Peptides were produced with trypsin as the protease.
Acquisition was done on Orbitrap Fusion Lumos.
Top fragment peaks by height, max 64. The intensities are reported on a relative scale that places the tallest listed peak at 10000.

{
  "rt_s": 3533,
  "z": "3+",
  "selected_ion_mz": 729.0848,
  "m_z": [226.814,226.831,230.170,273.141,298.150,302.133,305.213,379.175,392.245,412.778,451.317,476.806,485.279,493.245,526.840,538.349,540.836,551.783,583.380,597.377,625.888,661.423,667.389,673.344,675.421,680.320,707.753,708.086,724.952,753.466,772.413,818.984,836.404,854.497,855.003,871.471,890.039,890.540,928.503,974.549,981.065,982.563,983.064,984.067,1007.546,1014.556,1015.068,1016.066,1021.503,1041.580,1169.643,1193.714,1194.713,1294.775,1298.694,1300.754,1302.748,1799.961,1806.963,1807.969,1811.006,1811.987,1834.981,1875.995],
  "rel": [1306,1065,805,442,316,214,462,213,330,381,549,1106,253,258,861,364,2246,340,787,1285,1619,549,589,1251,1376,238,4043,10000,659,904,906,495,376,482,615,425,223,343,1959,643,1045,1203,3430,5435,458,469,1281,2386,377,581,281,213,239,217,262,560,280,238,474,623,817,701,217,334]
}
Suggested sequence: [TMTpro]-SK[TMTpro]QQIGVVGMAVM[Oxidation]GR
Confidence: 0.99
PTMs: a TMTpro tag on the N-terminus, a TMTpro tag on K2 and oxidation on M13; Cleavages seen: 12 of 14; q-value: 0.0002
Annotation:
whole tag: 305.21
y3: 379.18
b1: 392.25
b2++: 412.78
b3++: 476.81
y5-CH4SO: 485.28
b4++: 540.84
b5++: 597.38
b6++: 625.89
y7-CH4SO: 673.34
b7++: 675.42
y6: 680.32
parent-CH4SO+++: 707.75
parent-CH4SO+++ isotope: 708.09
b8++: 724.95
b9++: 753.47
y8-CH4SO: 772.41
b10++: 818.98
y8: 836.40
b11++: 854.50
b11++ isotope: 855.00
y10-CH4SO: 928.50
y11-CH4SO: 1041.58
y12-CH4SO: 1169.64